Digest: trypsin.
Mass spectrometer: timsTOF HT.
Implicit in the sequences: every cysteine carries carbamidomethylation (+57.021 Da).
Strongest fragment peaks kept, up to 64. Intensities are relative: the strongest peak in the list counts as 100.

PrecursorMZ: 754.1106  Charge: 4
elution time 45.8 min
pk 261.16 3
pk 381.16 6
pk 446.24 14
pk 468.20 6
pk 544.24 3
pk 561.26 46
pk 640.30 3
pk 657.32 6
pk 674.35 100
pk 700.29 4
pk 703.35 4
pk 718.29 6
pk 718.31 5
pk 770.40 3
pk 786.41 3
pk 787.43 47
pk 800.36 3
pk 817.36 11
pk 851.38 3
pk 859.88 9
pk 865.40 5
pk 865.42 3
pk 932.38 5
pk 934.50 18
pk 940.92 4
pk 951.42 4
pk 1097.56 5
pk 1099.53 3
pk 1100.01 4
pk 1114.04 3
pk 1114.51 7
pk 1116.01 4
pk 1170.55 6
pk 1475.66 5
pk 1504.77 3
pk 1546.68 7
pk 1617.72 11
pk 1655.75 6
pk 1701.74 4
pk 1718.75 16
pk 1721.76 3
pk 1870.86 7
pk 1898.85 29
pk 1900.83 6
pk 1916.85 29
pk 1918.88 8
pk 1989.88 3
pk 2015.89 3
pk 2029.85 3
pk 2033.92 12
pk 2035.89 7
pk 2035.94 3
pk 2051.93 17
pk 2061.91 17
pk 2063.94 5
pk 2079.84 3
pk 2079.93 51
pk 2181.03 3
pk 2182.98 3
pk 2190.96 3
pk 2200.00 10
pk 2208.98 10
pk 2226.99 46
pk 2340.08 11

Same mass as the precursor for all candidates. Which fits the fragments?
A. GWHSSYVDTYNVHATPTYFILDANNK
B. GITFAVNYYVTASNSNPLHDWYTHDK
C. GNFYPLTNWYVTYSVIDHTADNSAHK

A; GWHSSYVDTYNVHATPTYFILDANNK.

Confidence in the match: 99%
Peak assignments: 261.16 y2, 381.16 b3, 446.24 y4, 468.20 b4, 544.24 y5-NH3, 561.26 y5, 657.32 y6-NH3, 674.35 y6, 700.29 b6-H2O, 718.29 b6, 770.40 y7-NH3, 787.43 y7, 800.36 b14-H2O^2+, 817.36 b7, 851.38 b15-NH3^2+, 859.88 b15^2+, 932.38 b8, 934.50 y8, 1097.56 y9, 1170.55 b20^2+, 1546.68 b13, 1617.72 b14, 1701.74 b15-NH3, 1718.75 b15, 1898.85 b17-H2O, 1916.85 b17, 2051.93 a18, 2061.91 b18-H2O, 2079.93 b18, 2208.98 b19-H2O, 2226.99 b19, 2340.08 b20